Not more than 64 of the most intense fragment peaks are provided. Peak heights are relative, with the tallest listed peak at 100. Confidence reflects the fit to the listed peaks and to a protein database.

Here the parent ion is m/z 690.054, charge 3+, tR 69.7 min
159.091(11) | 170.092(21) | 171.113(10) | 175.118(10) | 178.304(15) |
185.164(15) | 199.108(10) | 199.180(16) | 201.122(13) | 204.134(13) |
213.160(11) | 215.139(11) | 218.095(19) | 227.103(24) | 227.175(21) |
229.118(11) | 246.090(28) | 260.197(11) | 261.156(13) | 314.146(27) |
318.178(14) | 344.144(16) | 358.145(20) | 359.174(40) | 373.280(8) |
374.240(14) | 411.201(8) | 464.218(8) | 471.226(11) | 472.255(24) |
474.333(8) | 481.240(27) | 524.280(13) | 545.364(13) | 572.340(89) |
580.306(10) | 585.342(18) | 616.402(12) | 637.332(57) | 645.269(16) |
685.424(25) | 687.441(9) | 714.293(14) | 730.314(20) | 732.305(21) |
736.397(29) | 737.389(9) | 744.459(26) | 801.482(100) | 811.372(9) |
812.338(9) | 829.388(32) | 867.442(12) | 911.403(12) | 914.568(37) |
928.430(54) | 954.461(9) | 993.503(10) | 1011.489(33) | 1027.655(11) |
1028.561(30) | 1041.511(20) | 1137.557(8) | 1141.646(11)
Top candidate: NAQMAESPVLLLGGAAATLLK (confident)
Modifications: none | Elemental formula: C91H158N24O28S | Intensity explained: 33% | Backbone bonds with an ion: 14 of 20 | Observed mass: 2067.140 Da | Order not shown by the fragments: N1-Q3, M4-E6, P8-V9, L20-K21
Peak assignments:
mz,ion
260.197,y2
314.146,b3
373.280,y3
474.333,y4
545.364,y5
616.402,y6
645.269,b6
687.441,y7
714.293,b7-H2O
732.305,b7
744.459,y8
801.482,y9
812.338,b8-NH3
911.403,b9-NH3
914.568,y10
928.430,b9
1027.655,y11
1041.511,b10
1137.557,b11-NH3
Apparently also in the isolation window: NMIILPEMIGSMVGVYNGK, 3+, precursor 689.35. Ions: y2 204.134, b2 246.090, y3 318.178, b3 359.174, y4 481.240, y5 580.306, b5 585.342, y6 637.332, y7 736.397, y8 867.442, y10 1011.489

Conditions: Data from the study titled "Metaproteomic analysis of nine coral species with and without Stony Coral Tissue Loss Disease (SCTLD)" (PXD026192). The digest was prepared with trypsin. Run on Orbitrap Fusion Lumos.